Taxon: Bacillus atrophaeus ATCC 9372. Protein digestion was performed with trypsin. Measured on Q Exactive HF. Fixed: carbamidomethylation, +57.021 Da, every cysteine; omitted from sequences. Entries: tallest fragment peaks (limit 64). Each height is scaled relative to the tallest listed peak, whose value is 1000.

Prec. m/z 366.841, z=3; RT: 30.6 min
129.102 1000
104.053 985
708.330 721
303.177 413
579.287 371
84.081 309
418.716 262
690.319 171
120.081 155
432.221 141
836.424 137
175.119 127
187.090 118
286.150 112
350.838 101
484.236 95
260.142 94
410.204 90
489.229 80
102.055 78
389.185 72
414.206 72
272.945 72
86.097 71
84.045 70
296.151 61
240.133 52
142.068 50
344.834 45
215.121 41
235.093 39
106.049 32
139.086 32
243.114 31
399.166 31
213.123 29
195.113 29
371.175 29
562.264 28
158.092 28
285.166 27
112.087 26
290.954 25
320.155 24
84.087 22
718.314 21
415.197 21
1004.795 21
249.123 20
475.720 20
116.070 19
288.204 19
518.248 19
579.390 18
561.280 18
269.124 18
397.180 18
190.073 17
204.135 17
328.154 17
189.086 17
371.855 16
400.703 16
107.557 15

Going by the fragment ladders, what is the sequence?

For precursor m/z 366.841 and charge 3+: neutral mass 1097.501 Da.

With water plus a proton (19.018) as the starting point, the y ladder from the C-terminus reads:
y1 175.119: +156.101 = R
y2 303.177: +128.058 = Q
y3 432.221: +129.044 = E
y4 579.287: +147.066 = F
y5 708.330: +129.043 = E
y6 836.424: +128.094 = K
The whole peptide (MH+) lies 262.08 above the last y ion, matching a gap that may be D + F, or M + M (this step gives no order)

Putting the steps together: <262.08>KEFEQR. This is not a full sequence.

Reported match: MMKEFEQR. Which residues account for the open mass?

262.08: MM, 262.081 by calculation
The whole peptide comes to 1097.500 Da, against 1097.501 measured.

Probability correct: 0.99
Peak labels: 175.119 is y1; 303.177 is y2; 432.221 is y3; 579.287 is y4; 708.330 is y5; 836.424 is y6; 418.716 is y6^2+; 484.236 is y7^2+; 158.092 is y1-17; 285.166 is y2-18; 286.150 is y2-17; 414.206 is y3-18; 415.197 is y3-17; 561.280 is y4-18; 562.264 is y4-17; 690.319 is y5-18; 410.204 is y6-17^2+; 475.720 is y7-17^2+; 187.090 is b3-18^2+; 235.093 is a2; 260.142 is int MK; 371.175 is int MKE-18; 389.185 is int MKE; 84.045 is imm E-18; 84.081 is imm K-17; 102.055 is imm E; 104.053 is imm M; 112.087 is imm R-17; 120.081 is imm F